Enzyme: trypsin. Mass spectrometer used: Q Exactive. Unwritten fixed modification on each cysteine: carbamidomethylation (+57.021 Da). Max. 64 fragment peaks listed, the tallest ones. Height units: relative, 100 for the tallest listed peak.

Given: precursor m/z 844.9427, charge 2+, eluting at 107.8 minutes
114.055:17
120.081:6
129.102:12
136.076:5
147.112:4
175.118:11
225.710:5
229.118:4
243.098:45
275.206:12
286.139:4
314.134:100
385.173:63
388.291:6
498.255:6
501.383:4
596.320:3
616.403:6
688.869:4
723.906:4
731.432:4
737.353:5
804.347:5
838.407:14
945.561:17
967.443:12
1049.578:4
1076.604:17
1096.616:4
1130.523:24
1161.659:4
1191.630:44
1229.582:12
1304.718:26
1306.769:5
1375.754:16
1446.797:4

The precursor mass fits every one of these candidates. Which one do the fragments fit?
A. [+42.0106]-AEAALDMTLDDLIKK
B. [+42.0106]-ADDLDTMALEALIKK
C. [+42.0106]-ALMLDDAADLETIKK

Chosen: A ([+42.0106]-AEAALDMTLDDLIKK). For the b and y ions, the match counts are 19 for A, 5 for B and 4 for C.

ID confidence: 0.99
Fragment ions:
y(1): 147.112
y(2): 275.206
y(3): 388.291
y(4): 501.383
y(5): 616.403
y(6): 731.432
y(8): 945.561
y(9): 1076.604
y(10): 1191.630
y(10)²⁺: 596.320
y(11): 1304.718
y(12): 1375.754
y(13): 1446.797
y(13)²⁺: 723.906
b(1): 114.055
b(2): 243.098
b(3): 314.134
b(4): 385.173
b(5): 498.255
y(1)-H2O: 129.102
a(3): 286.139
internal LD: 229.118
Another precursor seems to contribute: VSSTETGVIFGNIVYETSNVFDR/3 at m/z 845.42, with y(1) 175.118, y(6) 737.353, y(7) 838.407, y(8) 967.443, y(10) 1229.582